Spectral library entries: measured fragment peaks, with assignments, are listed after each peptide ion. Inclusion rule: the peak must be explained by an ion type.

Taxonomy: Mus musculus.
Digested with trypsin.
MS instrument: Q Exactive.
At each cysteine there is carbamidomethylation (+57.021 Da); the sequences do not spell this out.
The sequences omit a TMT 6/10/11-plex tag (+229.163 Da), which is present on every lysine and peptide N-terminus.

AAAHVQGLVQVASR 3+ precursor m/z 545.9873
101.072	5	immonium Q
110.072	61	immonium H
112.087	2	immonium R-NH3
158.093	5	y1-NH3
175.119	14	y1
186.088	2	QG internal
228.135	9	VQ internal
230.170	19	cleaved tag
245.124	3	y2-NH3
262.151	2	y2
273.213	2	a1
285.156	4	VQG internal
290.674	100	b4²⁺
299.171	4	QGL internal
301.208	3	b1
316.161	2	y3-NH3
327.202	2	VQV internal
333.188	6	y3
340.208	16	b5²⁺
372.245	10	b2
398.240	3	VQGL internal
404.238	20	b6²⁺
415.288	5	a3
424.236	2	b7-NH3²⁺
432.257	10	y4
432.749	34	b7²⁺
443.282	76	b3
470.273	6	y9-H2O²⁺
489.291	11	b8²⁺
538.825	5	b9²⁺
539.986	2	parent-H2O³⁺
540.315	5	parent-NH3³⁺
542.305	2	y5-H2O
543.289	4	y5-NH3
552.346	12	a4
560.317	20	y5
580.341	48	b4
602.855	5	b10²⁺
659.384	23	y6
679.410	10	b5
772.471	9	y7
829.490	47	y8
939.540	4	y9-H2O
940.526	13	y9-NH3
957.549	36	y9
1056.616	7	y10
Confidence: 99%

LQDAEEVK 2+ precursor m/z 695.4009
230.170	100	cleaved tag
315.258	20	a1
343.255	44	b1
376.276	48	y1
443.316	5	a2
471.313	14	b2
475.345	30	y2
586.341	87	b3
604.388	15	y3
686.401	15	parent-H2O²⁺
686.900	23	parent-H2O²⁺+i
733.431	11	y4
804.464	60	y5
915.468	28	b6
919.494	17	y6
1014.532	16	b7
1030.527	8	y7-NH3
1047.547	25	y7
Confidence: 99%

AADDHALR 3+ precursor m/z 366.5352
110.071	100	immonium H
112.087	3	immonium R-NH3
157.134	6	AL-CO internal
158.093	7	y1-NH3
175.119	38	y1
181.107	3	HA-CO internal
185.128	4	AL internal
209.104	4	HA internal
225.098	6	DH-CO internal
230.170	27	cleaved tag
248.653	36	y4²⁺
253.093	11	DH internal
271.175	5	y2-NH3
273.212	4	a1
288.203	25	y2
297.161	9	y5-H2O²⁺
301.207	11	b1
306.166	19	y5²⁺
324.130	3	DHA internal
342.212	4	y3-NH3
344.250	2	a2
359.240	81	y3
360.531	20	parent-H2O³⁺
370.182	13	b5²⁺
372.243	13	b2
399.199	5	y7²⁺
405.699	2	b6²⁺
487.271	46	b3
496.300	10	y4
602.298	66	b4
726.349	2	y6
797.389	4	y7
Confidence: 99%

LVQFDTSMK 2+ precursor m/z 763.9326
228.134	2	VQ internal
230.170	100	cleaved tag
315.259	33	a1
343.254	87	b1
376.275	36	y1
391.161	2	QFD internal
414.327	10	a2
442.323	56	b2
507.317	15	y2
542.386	6	a3
570.381	37	b3
594.348	20	y3
689.454	6	a4
695.396	67	y4
717.446	15	b4
754.930	18	parent-H2O²⁺
755.430	25	parent-NH3²⁺
810.424	24	y5
832.476	48	b5
905.531	3	a6
933.523	8	b6
957.492	28	y6
1020.560	9	b7
1067.537	4	y7-H2O
1068.531	7	y7-NH3
1085.549	38	y7
1133.593	2	b8-H2O
1151.591	6	b8
1184.618	36	y8
Confidence: 99%